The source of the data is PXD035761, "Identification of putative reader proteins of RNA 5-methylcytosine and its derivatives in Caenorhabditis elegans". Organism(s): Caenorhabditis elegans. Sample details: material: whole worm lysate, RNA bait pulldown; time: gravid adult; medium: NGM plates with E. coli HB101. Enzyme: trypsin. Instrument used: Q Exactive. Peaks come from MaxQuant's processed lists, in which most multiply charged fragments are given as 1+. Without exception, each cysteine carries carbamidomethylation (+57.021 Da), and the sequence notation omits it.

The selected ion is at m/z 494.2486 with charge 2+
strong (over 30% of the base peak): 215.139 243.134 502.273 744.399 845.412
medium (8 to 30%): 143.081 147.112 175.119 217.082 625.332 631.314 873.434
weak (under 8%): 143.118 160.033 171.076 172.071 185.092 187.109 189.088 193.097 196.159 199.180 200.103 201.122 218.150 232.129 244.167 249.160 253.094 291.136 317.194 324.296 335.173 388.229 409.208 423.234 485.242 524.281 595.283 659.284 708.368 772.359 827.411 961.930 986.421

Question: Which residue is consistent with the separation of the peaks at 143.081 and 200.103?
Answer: A residue mass of 57.021, that of glycine (G), matches the observed gap of 57.022.

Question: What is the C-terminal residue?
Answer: Arginine, written R.

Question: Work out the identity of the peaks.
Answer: 143.081 is b2, 175.119 is y1, 200.103 is b3, 423.234 is y3, 485.242 is parent-H2O++, 524.281 is y4, 625.332 is y5, 845.412 is y7

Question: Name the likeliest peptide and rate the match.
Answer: AAGYTTTFR
Probability correct: 99%

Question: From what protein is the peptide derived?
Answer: Fibronectin type-III domain-containing protein (cle-1, G5EGA4), residues 1019 to 1027; it is shared, with other genes numbering 1.